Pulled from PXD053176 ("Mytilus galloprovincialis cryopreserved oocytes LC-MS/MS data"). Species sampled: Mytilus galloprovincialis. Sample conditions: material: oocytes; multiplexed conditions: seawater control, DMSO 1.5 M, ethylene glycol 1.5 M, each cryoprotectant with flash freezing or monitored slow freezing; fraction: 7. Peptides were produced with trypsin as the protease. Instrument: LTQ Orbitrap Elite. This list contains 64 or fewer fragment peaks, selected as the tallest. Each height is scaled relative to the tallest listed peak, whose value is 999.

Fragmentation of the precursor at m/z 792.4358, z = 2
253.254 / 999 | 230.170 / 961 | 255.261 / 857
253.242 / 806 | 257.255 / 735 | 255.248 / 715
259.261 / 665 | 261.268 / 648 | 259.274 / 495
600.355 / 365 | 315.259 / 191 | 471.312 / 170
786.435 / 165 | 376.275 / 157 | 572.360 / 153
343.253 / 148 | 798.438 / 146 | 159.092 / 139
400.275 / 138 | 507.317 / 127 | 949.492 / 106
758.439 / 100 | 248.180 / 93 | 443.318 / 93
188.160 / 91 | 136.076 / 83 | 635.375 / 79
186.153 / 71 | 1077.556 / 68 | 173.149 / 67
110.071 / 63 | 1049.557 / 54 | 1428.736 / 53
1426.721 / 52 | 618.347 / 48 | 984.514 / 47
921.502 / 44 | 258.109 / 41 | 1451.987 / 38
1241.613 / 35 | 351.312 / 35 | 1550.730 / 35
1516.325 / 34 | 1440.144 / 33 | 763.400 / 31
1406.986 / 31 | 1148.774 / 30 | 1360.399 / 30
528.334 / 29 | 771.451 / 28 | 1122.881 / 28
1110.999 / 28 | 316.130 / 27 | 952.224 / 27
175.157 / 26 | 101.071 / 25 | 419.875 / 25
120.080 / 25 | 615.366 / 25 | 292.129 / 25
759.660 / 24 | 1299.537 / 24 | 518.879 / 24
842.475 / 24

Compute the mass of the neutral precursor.
1582.857 Da, obtained as 2 × (m/z − 1.00728).

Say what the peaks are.
376.275: y1 | 507.317: y2 | 635.375: y3 | 798.438: y4 | 984.514: y5 | 1241.613: y8 | 343.253: b1 | 400.275: b2 | 471.312: b3 | 600.355: b4 | 786.435: b5 | 949.492: b6 | 1077.556: b7 | 618.347: y3-NH3 | 315.259: a1 | 443.318: a3 | 572.360: a4 | 758.439: a5 | 921.502: a6 | 1049.557: a7 | 258.109: int(GAE) | 101.071: imm(Q) | 136.076: imm(Y) | 159.092: imm(W) | 230.170: intact tag

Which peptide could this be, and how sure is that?
[+229.1629]-LGAEWYQMK[+229.1629]
Confidence in the match: 99%